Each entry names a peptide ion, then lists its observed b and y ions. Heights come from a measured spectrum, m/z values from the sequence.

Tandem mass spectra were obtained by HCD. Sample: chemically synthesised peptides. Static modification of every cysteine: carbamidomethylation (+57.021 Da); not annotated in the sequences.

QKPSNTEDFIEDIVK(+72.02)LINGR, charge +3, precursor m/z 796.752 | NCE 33
1) 175.12, 100 <y1>
2) 232.14, 22 <y2>
3) 346.18, 19 <y3>
4) 459.27, 44 <y4>
5) 572.35, 43 <y5>
6) 656.34, 13 <b6>
7) 772.47, 44 <y6>
8) 871.54, 33 <y7>
9) 984.62, 20 <y8>
10) 1099.65, 21 <y9>
11) 1833.96, 12 <y15>

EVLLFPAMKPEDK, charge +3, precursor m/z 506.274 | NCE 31
1) 147.11, 12 <y1>
2) 229.12, 16 <b2>
3) 244.62, 1 <y4(2+)>
4) 262.14, 14 <y2>
5) 308.67, 1 <y5(2+)>
6) 342.20, 2 <b3>
7) 374.19, 2 <y6(2+)>
8) 409.71, 6 <y7(2+)>
9) 455.29, 1 <b4>
10) 458.23, 100 <y8(2+)>
11) 488.24, 23 <y4>
12) 531.77, 48 <y9(2+)>
13) 588.31, 5 <y10(2+)>
14) 602.35, 1 <b5>
15) 616.33, 6 <y5>
16) 644.85, 3 <y11(2+)>
17) 694.39, 1 <y12(2+)>
18) 747.37, 13 <y6>
19) 818.41, 21 <y7>
20) 915.46, 33 <y8>
21) 1029.58, 1 <b9>
22) 1062.53, 3 <y9>
23) 1175.61, 1 <y10>

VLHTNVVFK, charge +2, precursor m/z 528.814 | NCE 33
1) 147.11, 37 <y1>
2) 213.16, 9 <b2>
3) 294.18, 50 <y2>
4) 332.69, 2 <b6(2+)>
5) 350.22, 24 <b3>
6) 393.25, 10 <y3>
7) 422.74, 100 <y7(2+)>
8) 451.27, 3 <b4>
9) 479.28, 22 <y8(2+)>
10) 492.32, 2 <y4>
11) 565.31, 15 <b5>
12) 606.36, 13 <y5>
13) 664.38, 40 <b6>
14) 707.41, 53 <y6>
15) 763.45, 11 <b7>
16) 844.47, 46 <y7>
17) 910.51, 2 <b8>
18) 957.55, 3 <y8>

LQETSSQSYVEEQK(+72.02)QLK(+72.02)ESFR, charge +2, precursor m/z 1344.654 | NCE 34
1) 175.12, 43 <y1>
2) 242.15, 62 <b2>
3) 371.19, 13 <b3>
4) 409.22, 46 <y3>
5) 538.26, 51 <y4>
6) 738.38, 45 <y5>
7) 851.46, 52 <y6>
8) 979.52, 58 <y7>
9) 1179.64, 45 <y8>
10) 1307.70, 66 <y9>
11) 1381.61, 15 <b12>
12) 1436.74, 80 <y10>
13) 1565.78, 100 <y11>
14) 1664.85, 56 <y12>
15) 1827.91, 27 <y13>
16) 1914.94, 28 <y14>

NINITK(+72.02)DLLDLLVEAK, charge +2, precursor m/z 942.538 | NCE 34
1) 147.11, 11 <y1>
2) 218.15, 25 <y2>
3) 228.13, 100 <b2>
4) 342.18, 63 <b3>
5) 347.19, 19 <y3>
6) 446.26, 28 <y4>
7) 455.26, 8 <b4>
8) 556.31, 3 <b5>
9) 559.34, 19 <y5>
10) 672.43, 17 <y6>
11) 769.45, 1 <b13(2+)>
12) 787.46, 16 <y7>
13) 900.54, 14 <y8>
14) 1013.62, 9 <y9>
15) 1097.62, 1 <b9>
16) 1128.65, 19 <y10>
17) 1328.77, 9 <y11>
18) 1429.81, 14 <y12>
19) 1542.90, 2 <y13>
20) 1656.94, 2 <y14>

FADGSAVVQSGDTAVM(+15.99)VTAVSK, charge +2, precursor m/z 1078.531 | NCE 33
1) 147.11, 23 <y1>
2) 219.11, 24 <b2>
3) 234.14, 78 <y2>
4) 333.21, 33 <y3>
5) 334.14, 48 <b3>
6) 391.16, 24 <b4>
7) 404.25, 40 <y4>
8) 478.19, 30 <b5>
9) 505.30, 87 <y5>
10) 549.23, 80 <b6>
11) 604.37, 54 <y6>
12) 648.30, 83 <b7>
13) 747.37, 25 <b8>
14) 751.40, 70 <y7>
15) 850.47, 27 <y8>
16) 875.43, 11 <b9>
17) 921.51, 31 <y9>
18) 1022.56, 26 <y10>
19) 1194.60, 46 <y12>
20) 1281.64, 100 <y13>
21) 1409.69, 77 <y14>
22) 1508.76, 97 <y15>
23) 1607.83, 28 <y16>
24) 1678.87, 11 <y17>

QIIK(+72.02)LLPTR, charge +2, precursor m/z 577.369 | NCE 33
1) 175.12, 26 <y1>
2) 242.15, 33 <b2>
3) 276.17, 3 <y2>
4) 355.23, 10 <b3>
5) 373.22, 65 <y3>
6) 400.26, 4 <y6(2+)>
7) 456.80, 6 <y7(2+)>
8) 486.30, 52 <y4>
9) 555.35, 4 <b4>
10) 599.39, 75 <y5>
11) 668.43, 1 <b5>
12) 799.50, 73 <y6>
13) 912.59, 100 <y7>
14) 1025.67, 5 <y8>

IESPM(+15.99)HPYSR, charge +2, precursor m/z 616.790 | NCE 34
1) 175.12, 17 <y1>
2) 243.13, 46 <b2>
3) 262.15, 5 <y2>
4) 330.17, 27 <b3>
5) 330.17, 27 <y5(2+)>
6) 452.21, 63 <y7(2+)>
7) 495.73, 52 <y8(2+)>
8) 522.27, 100 <y4>
9) 560.25, 9 <y9(2+)>
10) 574.25, 38 <b5>
11) 659.33, 45 <y5>
12) 903.41, 38 <y7>
13) 990.45, 25 <y8>
14) 1119.49, 11 <y9>

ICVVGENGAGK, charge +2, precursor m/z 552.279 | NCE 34
1) 147.11, 17 <y1>
2) 204.13, 13 <y2>
3) 274.12, 85 <b2>
4) 275.17, 8 <y3>
5) 332.19, 14 <y4>
6) 373.19, 25 <b3>
7) 446.24, 20 <y5>
8) 575.28, 9 <y6>
9) 632.30, 85 <y7>
10) 731.37, 100 <y8>
11) 830.44, 90 <y9>
12) 990.47, 26 <y10>